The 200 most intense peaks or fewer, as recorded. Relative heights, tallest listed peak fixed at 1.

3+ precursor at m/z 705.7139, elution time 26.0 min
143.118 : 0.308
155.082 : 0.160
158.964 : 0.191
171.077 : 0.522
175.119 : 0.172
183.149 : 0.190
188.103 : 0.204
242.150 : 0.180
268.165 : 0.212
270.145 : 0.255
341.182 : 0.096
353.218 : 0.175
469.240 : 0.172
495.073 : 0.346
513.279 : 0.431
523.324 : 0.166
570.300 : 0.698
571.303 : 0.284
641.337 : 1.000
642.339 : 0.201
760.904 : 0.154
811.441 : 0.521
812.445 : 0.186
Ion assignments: y1 +R (175.119), y5 (513.279), y6 +G (570.300), y7 +A (641.337), y9 +GI (811.441), b4 (341.182), a2 (143.118), internal GP (155.082), internal P[Oxidation]G (171.077), internal GIA (242.150), internal GPL (268.165), internal P[Oxidation]GV (270.145), internal P[Oxidation]GVAGA (469.240), y6 13C (571.303), y7 13C (642.339), y9 13C (812.445)
Interpretation: GLP[Oxidation]GVAGAVGEP[Oxidation]GPLGIAGPP[Oxidation]GAR (outside chance)
Neutral mass: 2114.120 Da

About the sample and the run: Species of origin: Homo sapiens. Experimental condition: material: anterior tibialis tendon; extract: interfascicular matrix (laser capture). enzyme=trypsin. Data were collected on Q Exactive.